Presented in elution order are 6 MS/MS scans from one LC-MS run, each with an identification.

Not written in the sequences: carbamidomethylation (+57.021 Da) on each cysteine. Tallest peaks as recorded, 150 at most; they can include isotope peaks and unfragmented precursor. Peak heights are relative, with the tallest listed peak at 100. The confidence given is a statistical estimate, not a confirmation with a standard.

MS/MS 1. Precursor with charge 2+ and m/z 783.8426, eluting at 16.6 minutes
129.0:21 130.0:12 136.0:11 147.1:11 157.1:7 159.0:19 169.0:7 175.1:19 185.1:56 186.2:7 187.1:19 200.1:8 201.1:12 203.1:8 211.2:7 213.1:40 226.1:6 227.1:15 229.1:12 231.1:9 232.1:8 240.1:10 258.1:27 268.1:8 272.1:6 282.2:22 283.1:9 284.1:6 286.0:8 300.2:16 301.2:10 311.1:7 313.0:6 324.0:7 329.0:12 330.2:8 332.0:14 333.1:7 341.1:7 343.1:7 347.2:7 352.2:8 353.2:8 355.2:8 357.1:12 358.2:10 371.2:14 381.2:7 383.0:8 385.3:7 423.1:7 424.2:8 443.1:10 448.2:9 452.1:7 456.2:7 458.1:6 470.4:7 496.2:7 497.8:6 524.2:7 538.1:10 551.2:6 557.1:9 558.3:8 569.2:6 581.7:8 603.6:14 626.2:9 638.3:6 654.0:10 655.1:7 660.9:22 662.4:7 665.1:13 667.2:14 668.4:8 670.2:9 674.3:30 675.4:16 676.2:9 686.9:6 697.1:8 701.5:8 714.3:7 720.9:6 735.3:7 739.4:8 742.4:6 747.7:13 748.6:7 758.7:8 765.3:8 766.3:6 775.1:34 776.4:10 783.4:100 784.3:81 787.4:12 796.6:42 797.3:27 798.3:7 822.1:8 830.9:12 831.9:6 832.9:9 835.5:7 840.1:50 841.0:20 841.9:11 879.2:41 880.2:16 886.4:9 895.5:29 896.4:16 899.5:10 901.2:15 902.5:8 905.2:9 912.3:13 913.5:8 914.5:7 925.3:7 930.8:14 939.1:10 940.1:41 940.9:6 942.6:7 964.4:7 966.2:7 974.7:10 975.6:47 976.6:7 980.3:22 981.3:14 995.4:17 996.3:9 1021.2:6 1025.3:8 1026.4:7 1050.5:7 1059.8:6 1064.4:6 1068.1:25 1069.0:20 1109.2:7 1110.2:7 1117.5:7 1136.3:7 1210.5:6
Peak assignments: 879.2 y7, 775.1 precursor-H2O²⁺, 980.3 y8, 175.1 y1, 880.2 y7+i, 667.2 y5, 981.3 y8+i, 229.1 b2, 201.1 a2, 357.1 b3, 329.0 a3, 1109.2 y9, 458.1 b4, 1210.5 y10, 569.2 b5-H2O
Candidate: VEQTETPDMMTER
Reliability: 90%
Calculated mass: 1565.6702 Da
Bonds covered: 7 of 12

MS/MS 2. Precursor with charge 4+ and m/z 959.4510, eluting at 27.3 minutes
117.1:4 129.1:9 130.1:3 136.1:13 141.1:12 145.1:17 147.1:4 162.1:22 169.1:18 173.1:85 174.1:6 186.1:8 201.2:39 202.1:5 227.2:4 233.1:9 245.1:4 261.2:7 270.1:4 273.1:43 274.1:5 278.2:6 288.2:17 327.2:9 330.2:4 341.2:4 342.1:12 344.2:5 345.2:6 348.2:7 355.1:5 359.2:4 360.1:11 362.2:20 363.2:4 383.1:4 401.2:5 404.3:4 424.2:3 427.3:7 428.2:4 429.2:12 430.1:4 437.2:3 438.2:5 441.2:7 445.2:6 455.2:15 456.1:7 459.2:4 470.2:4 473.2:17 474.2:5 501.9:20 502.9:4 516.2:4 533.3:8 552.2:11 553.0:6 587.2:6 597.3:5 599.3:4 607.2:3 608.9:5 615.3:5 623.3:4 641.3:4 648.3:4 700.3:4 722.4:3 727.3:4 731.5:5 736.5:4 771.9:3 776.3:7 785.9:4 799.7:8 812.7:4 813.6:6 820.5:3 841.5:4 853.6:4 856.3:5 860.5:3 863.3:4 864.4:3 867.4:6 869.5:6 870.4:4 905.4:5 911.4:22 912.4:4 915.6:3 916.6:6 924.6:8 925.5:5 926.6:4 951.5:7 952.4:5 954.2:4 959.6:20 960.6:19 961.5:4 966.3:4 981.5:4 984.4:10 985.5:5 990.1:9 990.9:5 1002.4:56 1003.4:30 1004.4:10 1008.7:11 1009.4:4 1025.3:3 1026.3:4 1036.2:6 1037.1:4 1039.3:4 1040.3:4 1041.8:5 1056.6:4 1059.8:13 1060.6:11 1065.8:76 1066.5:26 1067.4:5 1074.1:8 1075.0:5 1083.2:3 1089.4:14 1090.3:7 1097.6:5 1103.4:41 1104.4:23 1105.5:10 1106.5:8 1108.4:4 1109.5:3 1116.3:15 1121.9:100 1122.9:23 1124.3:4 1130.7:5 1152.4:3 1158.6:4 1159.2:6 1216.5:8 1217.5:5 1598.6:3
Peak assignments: 1121.9 y28³⁺, 173.1 a2, 1065.8 y26³⁺, 1002.4 y8, 1103.4 y9, 201.2 b2, 1003.4 y8+i, 1104.4 y9+i, 501.9 y8²⁺, 288.2 b3, 473.2 b5, 455.2 b5-H2O, 1089.4 y27³⁺, 136.1 immonium Y, 552.2 y9²⁺ or b6-H2O, 984.4 y16²⁺ or y8-H2O, 327.2 b4-H2O, 129.1 y1-H2O, 533.3 y4, 1216.5 y10, 776.3 y6, 345.2 b4, 474.2 b5+i, 905.4 y7, 1217.5 y10+i, 270.1 b3-H2O, 648.3 y5, 404.3 y3, 516.2 y4-NH3, 641.3 b7, 623.3 b7-H2O, 147.1 y1, 1056.6 b19²⁺
Candidate: SISGQPAPYSVCTYLKDDEVYNMITPEQDEKEK
Reliability: 99%
Calculated mass: 3833.7652 Da
Bonds covered: 16 of 32

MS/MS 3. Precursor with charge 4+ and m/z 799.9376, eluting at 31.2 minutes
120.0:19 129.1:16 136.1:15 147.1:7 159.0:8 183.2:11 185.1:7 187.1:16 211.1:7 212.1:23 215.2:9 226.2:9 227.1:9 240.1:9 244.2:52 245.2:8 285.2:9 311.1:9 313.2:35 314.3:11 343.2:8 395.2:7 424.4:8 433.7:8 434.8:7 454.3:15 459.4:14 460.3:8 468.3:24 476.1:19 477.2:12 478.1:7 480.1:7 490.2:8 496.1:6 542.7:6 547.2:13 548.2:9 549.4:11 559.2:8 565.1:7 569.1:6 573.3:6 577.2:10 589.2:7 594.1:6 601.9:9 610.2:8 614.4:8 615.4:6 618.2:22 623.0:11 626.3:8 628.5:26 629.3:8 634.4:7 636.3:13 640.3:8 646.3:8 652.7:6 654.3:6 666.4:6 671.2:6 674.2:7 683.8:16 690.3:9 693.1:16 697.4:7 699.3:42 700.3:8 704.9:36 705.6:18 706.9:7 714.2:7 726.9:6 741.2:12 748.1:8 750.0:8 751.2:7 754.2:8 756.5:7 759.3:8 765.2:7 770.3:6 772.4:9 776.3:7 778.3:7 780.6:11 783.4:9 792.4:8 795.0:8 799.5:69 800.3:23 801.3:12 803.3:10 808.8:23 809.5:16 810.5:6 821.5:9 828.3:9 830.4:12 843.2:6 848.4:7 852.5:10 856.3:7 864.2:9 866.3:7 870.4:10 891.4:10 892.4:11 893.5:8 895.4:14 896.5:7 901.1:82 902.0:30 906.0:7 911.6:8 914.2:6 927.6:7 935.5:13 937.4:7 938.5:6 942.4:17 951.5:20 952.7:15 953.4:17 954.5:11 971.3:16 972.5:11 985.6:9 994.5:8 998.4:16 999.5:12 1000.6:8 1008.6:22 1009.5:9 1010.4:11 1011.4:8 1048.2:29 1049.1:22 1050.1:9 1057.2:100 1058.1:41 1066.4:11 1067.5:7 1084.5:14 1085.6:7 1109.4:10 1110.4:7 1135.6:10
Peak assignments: 1057.2 y21²⁺, 901.1 y18²⁺, 244.2 y2, 699.3 y21-H2O³⁺ or b14²⁺, 1008.6 y20²⁺, 951.5 y19²⁺, 120.0 immonium F, 953.4 b10-H2O, 129.1 y1-H2O, 998.4 y10, 454.3 y4, 1084.5 b11, 636.3 b7, 999.5 y10+i, 954.5 b10-H2O+i, 852.5 y17²⁺, 1135.6 y11, 226.2 y2-H2O, 783.4 b8, 626.3 y6, 911.6 y9, 697.4 y7, 147.1 y1, 1085.6 b11+i
Candidate: EPVPAAAFTSLPNTPSPLISAHSTLATAPIPK
Reliability: 99%
Calculated mass: 3195.7180 Da
Bonds covered: 15 of 31

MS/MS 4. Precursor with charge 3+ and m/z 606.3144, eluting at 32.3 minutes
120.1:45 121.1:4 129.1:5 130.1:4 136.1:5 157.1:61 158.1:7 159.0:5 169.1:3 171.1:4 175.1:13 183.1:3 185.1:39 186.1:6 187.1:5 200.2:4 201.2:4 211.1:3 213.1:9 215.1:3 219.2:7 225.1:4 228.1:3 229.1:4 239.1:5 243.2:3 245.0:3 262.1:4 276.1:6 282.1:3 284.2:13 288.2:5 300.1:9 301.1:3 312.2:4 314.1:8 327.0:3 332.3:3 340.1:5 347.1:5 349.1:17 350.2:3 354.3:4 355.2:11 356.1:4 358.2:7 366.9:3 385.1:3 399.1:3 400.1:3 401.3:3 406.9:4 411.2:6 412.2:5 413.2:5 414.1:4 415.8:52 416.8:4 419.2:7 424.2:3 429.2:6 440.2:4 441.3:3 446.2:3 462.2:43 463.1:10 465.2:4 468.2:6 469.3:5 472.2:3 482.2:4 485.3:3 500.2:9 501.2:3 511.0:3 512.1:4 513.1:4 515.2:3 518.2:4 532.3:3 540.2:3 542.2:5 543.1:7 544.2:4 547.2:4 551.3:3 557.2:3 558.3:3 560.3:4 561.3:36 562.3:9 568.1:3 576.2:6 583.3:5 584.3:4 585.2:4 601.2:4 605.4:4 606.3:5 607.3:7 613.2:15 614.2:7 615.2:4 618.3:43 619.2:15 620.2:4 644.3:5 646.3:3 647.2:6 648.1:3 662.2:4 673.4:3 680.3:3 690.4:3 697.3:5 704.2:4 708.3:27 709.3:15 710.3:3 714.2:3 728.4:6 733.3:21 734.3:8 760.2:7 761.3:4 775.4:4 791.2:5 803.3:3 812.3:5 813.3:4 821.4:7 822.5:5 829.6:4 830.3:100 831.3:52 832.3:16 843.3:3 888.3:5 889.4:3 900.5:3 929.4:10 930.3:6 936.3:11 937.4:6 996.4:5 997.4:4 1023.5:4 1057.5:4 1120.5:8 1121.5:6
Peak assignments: 830.3 y7, 157.1 a2 or y1-H2O, 415.8 y7²⁺, 831.3 y7+i, 120.1 immonium F, 618.3 y5, 185.1 b2, 733.3 y6, 613.2 b6, 619.2 y5+i, 175.1 y1, 929.4 y8, 734.3 y6+i, 314.1 b3, 614.2 b6+i, 760.2 b7, 419.2 y3, 930.3 y8+i, 542.2 b5, 288.2 y2, 761.3 b7+i, 547.2 y4, 1057.5 y9
Candidate: AIELDAFQVPDAQMLR
Reliability: 98%
Calculated mass: 1815.9189 Da
Bonds covered: 13 of 15

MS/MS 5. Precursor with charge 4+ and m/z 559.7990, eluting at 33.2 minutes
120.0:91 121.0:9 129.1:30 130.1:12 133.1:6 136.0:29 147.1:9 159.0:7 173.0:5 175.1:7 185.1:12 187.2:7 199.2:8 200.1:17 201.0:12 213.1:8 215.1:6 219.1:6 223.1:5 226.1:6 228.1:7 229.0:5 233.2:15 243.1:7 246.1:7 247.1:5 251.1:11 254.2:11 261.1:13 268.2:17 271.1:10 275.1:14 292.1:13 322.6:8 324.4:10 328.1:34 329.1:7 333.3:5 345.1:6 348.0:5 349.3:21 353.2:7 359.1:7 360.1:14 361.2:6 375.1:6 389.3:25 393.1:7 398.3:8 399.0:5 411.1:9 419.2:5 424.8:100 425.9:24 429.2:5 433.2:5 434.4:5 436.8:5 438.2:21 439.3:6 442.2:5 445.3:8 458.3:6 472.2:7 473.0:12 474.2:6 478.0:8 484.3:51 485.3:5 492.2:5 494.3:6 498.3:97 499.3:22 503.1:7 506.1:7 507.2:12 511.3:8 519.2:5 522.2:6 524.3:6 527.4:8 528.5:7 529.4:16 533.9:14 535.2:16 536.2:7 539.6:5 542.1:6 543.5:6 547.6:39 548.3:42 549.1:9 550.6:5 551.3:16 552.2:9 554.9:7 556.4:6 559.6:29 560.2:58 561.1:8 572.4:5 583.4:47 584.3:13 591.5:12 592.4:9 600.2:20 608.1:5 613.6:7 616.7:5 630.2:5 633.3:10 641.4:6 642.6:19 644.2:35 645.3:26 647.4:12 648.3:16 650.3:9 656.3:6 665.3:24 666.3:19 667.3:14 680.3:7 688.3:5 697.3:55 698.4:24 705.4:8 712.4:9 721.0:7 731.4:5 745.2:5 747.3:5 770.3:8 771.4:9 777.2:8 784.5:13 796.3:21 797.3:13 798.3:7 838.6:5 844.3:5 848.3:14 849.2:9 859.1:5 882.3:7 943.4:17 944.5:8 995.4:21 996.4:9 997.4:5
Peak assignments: 424.8 b7²⁺, 498.3 b8²⁺, 120.0 immonium F, 697.3 b17³⁺, 583.4 b10²⁺, 548.3 b9²⁺, 129.1 y1-H2O, 136.0 immonium Y, 389.3 b6²⁺ or b10³⁺, 665.3 y5, 796.3 y6, 438.2 y3, 995.4 b8, 943.4 y7, 268.2 b4²⁺, 648.3 b5, 551.3 y4, 535.2 b4, 848.3 b7, 275.1 y2, 797.3 y6+i, 647.4 b11²⁺ or y5-H2O, 251.1 b2, 996.4 b8+i, 147.1 y1, 849.2 b7+i, 944.5 y7+i, 536.2 b4+i, 439.3 y3+i
Candidate: HIFHLEAFVAQFMNIYKK
Reliability: 99%
Calculated mass: 2235.1663 Da
Bonds covered: 14 of 17

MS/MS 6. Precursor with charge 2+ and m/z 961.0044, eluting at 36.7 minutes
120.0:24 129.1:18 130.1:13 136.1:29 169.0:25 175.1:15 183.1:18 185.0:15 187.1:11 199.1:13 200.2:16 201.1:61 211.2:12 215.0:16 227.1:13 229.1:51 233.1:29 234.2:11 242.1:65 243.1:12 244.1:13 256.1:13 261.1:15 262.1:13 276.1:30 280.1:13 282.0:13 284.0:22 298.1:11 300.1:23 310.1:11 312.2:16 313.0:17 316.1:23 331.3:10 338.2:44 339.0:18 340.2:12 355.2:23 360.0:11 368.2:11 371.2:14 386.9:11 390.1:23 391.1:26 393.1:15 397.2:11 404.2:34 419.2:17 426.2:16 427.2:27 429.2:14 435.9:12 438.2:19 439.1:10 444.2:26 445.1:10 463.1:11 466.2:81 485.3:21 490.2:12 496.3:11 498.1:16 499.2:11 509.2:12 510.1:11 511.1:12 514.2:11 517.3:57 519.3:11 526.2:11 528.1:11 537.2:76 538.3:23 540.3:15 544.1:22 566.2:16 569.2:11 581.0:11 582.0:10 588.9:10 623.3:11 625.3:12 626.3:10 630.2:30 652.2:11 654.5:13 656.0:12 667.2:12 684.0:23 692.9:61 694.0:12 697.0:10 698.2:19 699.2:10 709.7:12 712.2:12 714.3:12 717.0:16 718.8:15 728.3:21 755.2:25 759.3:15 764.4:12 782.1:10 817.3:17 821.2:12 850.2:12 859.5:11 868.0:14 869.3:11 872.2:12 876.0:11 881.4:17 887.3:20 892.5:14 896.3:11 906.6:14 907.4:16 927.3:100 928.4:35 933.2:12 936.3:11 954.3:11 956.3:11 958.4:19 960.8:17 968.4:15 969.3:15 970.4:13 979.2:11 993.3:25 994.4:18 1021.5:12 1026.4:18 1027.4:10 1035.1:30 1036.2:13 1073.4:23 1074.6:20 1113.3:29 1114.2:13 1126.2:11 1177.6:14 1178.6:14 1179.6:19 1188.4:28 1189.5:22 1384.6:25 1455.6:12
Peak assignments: 466.2 b4, 537.2 b5, 692.9 y12²⁺, 517.3 y4, 338.2 b3, 404.2 y3, 630.2 y5, 276.1 y2, 1188.4 y10, 1384.6 y12, 538.3 b5+i, 1073.4 y9, 1189.5 y10+i, 887.3 y7, 1074.6 y9+i, 958.4 y8, 438.2 a4, 175.1 y1, 759.3 y6, 1455.6 y13, 509.2 a5, 519.3 b5-H2O, 310.1 a3
Candidate: [Gln->pyro-Glu]-QLLQAPVDDAQEILQTR
Reliability: 99%
Calculated mass: 1919.9953 Da
Bonds covered: 13 of 16

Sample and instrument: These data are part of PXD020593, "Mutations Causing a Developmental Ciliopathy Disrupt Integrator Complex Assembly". Species listed for the study: Drosophila melanogaster and Homo sapiens. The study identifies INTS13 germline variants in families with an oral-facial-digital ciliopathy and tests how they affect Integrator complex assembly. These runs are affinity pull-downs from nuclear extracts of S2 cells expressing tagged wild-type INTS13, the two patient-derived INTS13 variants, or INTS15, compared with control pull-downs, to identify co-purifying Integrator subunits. Experimental condition: strain: S2. Peptides were generated by digestion with trypsin. Analysis was carried out on Orbitrap Fusion. MS2 resolution: low (0.5 m/z tolerance).